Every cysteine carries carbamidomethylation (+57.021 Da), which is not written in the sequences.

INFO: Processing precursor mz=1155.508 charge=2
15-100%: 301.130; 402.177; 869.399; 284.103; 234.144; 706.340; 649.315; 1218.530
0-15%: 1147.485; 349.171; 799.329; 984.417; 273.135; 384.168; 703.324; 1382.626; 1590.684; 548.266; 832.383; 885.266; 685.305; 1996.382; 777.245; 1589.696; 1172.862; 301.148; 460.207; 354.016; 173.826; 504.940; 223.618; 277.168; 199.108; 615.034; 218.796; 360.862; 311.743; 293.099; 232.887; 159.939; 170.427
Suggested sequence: YHTFTAGAGWAYDYGTAQDSK
Estimated confidence: very strong
Chemical formula: C105H140N26O34
Backbone bonds with an ion: 12 of 20
Protein: prolyl oligopeptidase (Fjoh_1313, A5FKD2)
Residues: 581-601
Taxon: Flavobacterium johnsoniae
Neutral mass: 2309.001 Da
Fragment matches:
234.144: y2
273.135: a2
301.130: b2
301.148: internal TAQ
349.171: y3
384.168: b3-H2O
402.177: b3
460.207: y4-NH3
548.266: y5
649.315: y6
703.324: b6-H2O
706.340: y7
869.399: y8
984.417: y9
1147.485: y10
1218.530: y11
1589.696: y15

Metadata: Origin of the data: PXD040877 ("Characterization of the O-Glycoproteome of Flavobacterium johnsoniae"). The sample was sourced from Flavobacterium johnsoniae UW101. The sample: strain: UW101; extract: SDS-PAGE gel bands, trypsin digest. Proteins were cut into peptides with trypsin. These spectra were measured on Orbitrap Fusion Lumos.